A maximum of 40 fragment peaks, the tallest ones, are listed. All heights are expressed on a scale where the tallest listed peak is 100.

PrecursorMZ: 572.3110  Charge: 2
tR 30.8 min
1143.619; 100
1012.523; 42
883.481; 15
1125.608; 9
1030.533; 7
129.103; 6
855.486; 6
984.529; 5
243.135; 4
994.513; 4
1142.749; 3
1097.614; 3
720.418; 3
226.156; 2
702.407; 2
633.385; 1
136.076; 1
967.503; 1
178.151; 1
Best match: KRKGYSYEL
Confidence: 99%
Close rivals: nothing close
Calculated mass: 1142.6084 Da
Error: -0.8 ppm
Matched intensity: 85%
Organism: Homo sapiens
Precursor neutral mass: 1142.607 Da
Fragment ions: b(5) 633.385; b(6) 720.418; b(7) 883.481; b(8) 1012.523; y(2)-H2O 243.135; b(6)-H2O 702.407; b(8)-H2O 994.513; a(7) 855.486; a(8) 984.529; precursor 1143.619; imm Y 136.076

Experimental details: Sample: Homo sapiens. Conditions of this sample: strain: ECN90 beta-cell line; material: pancreatic beta cells; treatment: interferon-alpha; fraction: odd HPLC fractions pool. The experiment did not involve protease digestion of the sample. The mass spectrometer was Q Exactive HF.